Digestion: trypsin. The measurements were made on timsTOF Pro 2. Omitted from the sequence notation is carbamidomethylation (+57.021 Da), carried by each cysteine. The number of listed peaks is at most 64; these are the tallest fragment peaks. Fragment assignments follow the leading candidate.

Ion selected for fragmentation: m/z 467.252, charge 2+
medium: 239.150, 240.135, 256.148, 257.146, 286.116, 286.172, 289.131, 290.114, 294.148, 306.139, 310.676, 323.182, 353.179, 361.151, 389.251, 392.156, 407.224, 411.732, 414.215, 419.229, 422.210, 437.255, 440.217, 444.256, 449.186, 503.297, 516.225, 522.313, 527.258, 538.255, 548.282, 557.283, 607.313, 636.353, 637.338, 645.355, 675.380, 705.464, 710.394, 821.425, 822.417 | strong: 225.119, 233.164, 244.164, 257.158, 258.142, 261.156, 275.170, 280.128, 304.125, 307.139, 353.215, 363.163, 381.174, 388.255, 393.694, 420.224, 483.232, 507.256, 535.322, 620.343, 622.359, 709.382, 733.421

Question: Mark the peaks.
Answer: 275.170 is y2 +QK | 388.255 is y3 +I | 535.322 is y4 +F | 622.359 is y5 +S | 709.382 is y6 +S | 411.732 is y7(2+) +L | 225.119 is b2 +[-18.0106]-EL | 257.158 is y2-H2O | 258.142 is y2-NH3 | 294.148 is b3-H2O | 381.174 is b4-H2O

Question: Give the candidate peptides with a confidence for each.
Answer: [-18.0106]-ELSSFIQK
ID confidence: 85%
Next best: anything else (confidence 15%)

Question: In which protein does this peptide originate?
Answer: Vitamin D-binding protein (GC, Q3MHN5, Bos taurus), residues 394 to 401.

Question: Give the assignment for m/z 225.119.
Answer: m/z: 225.119 | Ion: b2 | Description: the first 2 residues (EL), charge 1+

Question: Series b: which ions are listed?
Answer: b2.